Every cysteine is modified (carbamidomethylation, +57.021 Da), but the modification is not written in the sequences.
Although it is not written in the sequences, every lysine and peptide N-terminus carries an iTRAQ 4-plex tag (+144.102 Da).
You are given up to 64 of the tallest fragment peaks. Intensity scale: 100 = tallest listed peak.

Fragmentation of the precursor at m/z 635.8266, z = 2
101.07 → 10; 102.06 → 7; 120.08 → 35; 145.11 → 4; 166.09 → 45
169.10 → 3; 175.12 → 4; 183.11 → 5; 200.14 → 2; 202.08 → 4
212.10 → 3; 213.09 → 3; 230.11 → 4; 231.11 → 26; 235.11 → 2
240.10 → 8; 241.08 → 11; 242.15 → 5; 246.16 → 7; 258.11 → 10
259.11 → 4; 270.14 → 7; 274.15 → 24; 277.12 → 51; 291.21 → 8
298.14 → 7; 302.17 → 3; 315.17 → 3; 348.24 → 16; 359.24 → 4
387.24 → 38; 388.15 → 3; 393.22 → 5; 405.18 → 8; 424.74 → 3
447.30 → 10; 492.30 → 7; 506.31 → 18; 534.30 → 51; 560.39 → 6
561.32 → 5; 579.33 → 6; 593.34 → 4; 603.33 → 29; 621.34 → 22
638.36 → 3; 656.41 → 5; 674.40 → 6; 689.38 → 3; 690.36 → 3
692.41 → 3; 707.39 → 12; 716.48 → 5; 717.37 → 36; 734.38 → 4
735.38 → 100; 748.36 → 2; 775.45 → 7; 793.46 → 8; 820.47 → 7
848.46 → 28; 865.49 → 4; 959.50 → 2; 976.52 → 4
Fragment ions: 166.09 (y1+) | 274.15 (b1+) | 387.24 (b2+) | 534.30 (b3+) | 621.34 (b4+) | 735.38 (b5+) | 848.46 (b6+) | 976.52 (b7+) | 277.12 (y2-H2O+) | 405.18 (y3-H2O+) | 603.33 (b4-H2O+) | 717.37 (b5-H2O+) | 959.50 (b7-NH3+) | 246.16 (a1+) | 359.24 (a2+) | 506.31 (a3+) | 593.34 (a4+) | 707.39 (a5+) | 820.47 (a6+) | 202.08 (int. SN) | 230.11 (int. QE-CO) | 235.11 (int. FS) | 240.10 (int. QE-H2O) | 242.15 (int. LQ) | 258.11 (int. QE) | 315.17 (int. SNL) | 101.07 (Imm-Q) | 102.06 (Imm-E) | 120.08 (Imm-F) | 145.11 (cleaved tag)
Shortlist:
1. ELFSNLQEF	99%
Modified residues: only the fixed ones
Calculated monoisotopic mass: 1269.6363 Da
Precursor error: +1.8 ppm
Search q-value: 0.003
Termini: one end was not made by the enzyme

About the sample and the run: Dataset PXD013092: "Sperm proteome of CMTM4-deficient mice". Species of origin: Mus musculus. Experimental condition: material: sperm; itraq mix: Cmtm4 knockout and wild type. The protease here was trypsin. Data were collected on Q Exactive.